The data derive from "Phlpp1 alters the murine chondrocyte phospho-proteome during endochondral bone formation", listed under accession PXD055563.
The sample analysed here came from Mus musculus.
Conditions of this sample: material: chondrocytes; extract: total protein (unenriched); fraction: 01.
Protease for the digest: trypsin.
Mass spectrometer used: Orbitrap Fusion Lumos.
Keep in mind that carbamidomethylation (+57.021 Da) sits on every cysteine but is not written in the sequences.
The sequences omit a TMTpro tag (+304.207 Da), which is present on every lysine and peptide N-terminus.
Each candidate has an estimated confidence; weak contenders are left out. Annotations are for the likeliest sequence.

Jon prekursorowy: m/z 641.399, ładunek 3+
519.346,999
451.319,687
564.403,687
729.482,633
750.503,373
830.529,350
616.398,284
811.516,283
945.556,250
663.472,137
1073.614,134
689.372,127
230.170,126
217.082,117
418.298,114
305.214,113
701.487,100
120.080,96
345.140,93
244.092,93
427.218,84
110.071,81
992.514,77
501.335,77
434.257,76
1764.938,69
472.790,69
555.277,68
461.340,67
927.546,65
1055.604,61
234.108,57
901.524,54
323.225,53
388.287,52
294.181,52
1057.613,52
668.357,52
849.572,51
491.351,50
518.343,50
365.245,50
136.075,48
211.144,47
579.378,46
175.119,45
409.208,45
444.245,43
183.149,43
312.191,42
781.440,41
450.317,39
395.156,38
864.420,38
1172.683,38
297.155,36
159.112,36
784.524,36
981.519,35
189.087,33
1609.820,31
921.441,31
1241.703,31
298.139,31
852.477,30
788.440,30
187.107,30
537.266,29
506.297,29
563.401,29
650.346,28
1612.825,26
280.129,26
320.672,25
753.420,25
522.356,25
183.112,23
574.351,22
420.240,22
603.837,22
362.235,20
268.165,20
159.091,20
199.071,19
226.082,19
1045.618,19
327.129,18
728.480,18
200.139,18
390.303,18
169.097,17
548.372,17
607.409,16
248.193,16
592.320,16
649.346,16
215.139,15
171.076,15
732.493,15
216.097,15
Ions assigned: 159.112 = int. VS-CO; 169.097 = int. VS-H2O; 183.149 = int. LP-CO; 187.107 = int. VS; 189.087 = int. TD-CO; 199.071 = int. TD-H2O; 211.144 = int. LP; 215.139 = int. LT; 216.097 = int. DQ-CO; 217.082 = int. TD; 244.092 = int. DQ; 294.181 = int. PLT-H2O; 305.214 = intact tag; 312.191 = int. PLT; 327.129 = int. TDQ-H2O; 345.140 = int. TDQ; 427.218 = int. PLTD; 451.319 = y1; 491.351 = a2; 501.335 = b2-H2O; 519.346 = b2; 555.277 = int. PLTDQ; 564.403 = y2; 616.398 = b3; 663.472 = y3; 701.487 = a4; 729.482 = b4; 732.493 = y4-H2O; 750.503 = y4; 830.529 = b5; 849.572 = y5; 927.546 = b6-H2O; 945.556 = b6; 1045.618 = a7; 1055.604 = b7-H2O; 1073.614 = b7; 1172.683 = b8; 1241.703 = b9-H2O
Sequences that fit: {"TLPLTDQVSVIK": 0.99}
Modifications: only the fixed ones
Elemental formula: C75[13C]14H154N16[15N]4O25
Theoretical neutral mass: 1921.1745 Da
Bonds covered: 10 of 11
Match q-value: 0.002
Precursor neutral mass: 1921.175 Da
Order not shown by the fragments: T1-L2